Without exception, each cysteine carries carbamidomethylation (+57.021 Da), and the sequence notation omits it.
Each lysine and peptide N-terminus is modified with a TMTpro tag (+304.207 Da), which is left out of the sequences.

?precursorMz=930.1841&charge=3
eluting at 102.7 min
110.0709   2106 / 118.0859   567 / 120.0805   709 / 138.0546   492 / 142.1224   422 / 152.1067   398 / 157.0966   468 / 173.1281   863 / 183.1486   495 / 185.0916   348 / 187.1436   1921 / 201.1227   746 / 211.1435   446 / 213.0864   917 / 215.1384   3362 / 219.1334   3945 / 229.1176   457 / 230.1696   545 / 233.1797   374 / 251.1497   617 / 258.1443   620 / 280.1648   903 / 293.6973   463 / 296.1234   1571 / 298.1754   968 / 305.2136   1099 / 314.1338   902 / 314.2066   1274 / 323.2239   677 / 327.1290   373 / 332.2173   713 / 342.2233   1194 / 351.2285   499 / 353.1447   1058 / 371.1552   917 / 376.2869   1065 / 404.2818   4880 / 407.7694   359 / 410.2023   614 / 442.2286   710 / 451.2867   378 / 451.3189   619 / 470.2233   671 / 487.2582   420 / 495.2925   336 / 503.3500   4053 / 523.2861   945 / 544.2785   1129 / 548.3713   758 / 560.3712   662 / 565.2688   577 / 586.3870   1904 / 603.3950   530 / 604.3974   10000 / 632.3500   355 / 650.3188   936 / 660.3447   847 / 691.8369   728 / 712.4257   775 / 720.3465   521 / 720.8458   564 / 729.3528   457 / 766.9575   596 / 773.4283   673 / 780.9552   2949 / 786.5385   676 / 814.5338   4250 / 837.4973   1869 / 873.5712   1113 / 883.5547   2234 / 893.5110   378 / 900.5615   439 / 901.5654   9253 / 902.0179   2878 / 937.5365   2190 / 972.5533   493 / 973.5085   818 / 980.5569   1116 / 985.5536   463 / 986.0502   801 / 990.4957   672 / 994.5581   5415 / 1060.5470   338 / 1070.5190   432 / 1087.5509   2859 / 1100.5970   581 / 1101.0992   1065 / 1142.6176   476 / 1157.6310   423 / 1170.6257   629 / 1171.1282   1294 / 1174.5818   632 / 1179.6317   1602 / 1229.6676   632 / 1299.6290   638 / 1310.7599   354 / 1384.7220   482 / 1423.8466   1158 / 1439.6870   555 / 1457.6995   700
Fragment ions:
m/z 118.0859: y1
m/z 219.1334: y2
m/z 332.2173: y3
m/z 404.2818: b1
m/z 503.3500: b2
m/z 604.3974: b3
m/z 814.5338: b5
m/z 901.5654: b6
m/z 1310.7599: b10
m/z 1423.8466: b11
m/z 780.9552: b12(2+)
m/z 837.4973: b13(2+)
m/z 902.0179: b14(2+)
m/z 937.5365: b15(2+)
m/z 994.5581: b16(2+)
m/z 1100.5970: b18(2+)
m/z 1179.6317: b20(2+)
m/z 201.1227: y2-H2O
m/z 314.2066: y3-H2O
m/z 586.3870: b3-H2O
m/z 883.5547: b6-H2O
m/z 893.5110: b14-NH3(2+)
m/z 985.5536: b16-H2O(2+)
m/z 986.0502: b16-NH3(2+)
m/z 1142.6176: b19-NH3(2+)
m/z 1170.6257: b20-H2O(2+)
m/z 1171.1282: b20-NH3(2+)
m/z 376.2869: a1
m/z 786.5385: a5
m/z 873.5712: a6
m/z 157.0966: int(GV)
m/z 183.1486: int(PL-CO)
m/z 185.0916: int(SP)
m/z 187.1436: int(LT-CO)
m/z 211.1435: int(PL)
m/z 213.0864: int(PD)
m/z 215.1384: int(LT)
m/z 251.1497: int(LH)
m/z 258.1443: int(TGV)
m/z 280.1648: int(VTP-H2O)
m/z 296.1234: int(PDT-H2O)
m/z 298.1754: int(VTP)
m/z 314.1338: int(PDT)
m/z 327.1290: int(NPD)
m/z 371.1552: int(PDTG)
m/z 410.2023: int(PPTN)
m/z 470.2233: int(PDTGV)
m/z 523.2861: int(PPTNL)
m/z 660.3447: int(PPTNLH)
m/z 110.0709: Imm-H
m/z 305.2136: whole tag
m/z 1101.0992: b18(2+) isotope
Top candidate: VVTPLSPPTNLHLEANPDTGVLTV 99%
Mods: only the fixed ones
Chemical formula: C119[13C]7H207N29[15N]2O39
Calculated mass: 2787.5343 Da
Mass error: -1.4 ppm
Protein: Fibronectin (FN1, P02751)
Protein's organism: Homo sapiens
Neutral mass: 2787.530 Da
Peptide ends: one end was not made by the enzyme

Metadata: The sample derives from Homo sapiens. The proteins were cleaved with trypsin. The measurements used Orbitrap Exploris 480 as the mass spectrometer and HCD for fragmentation.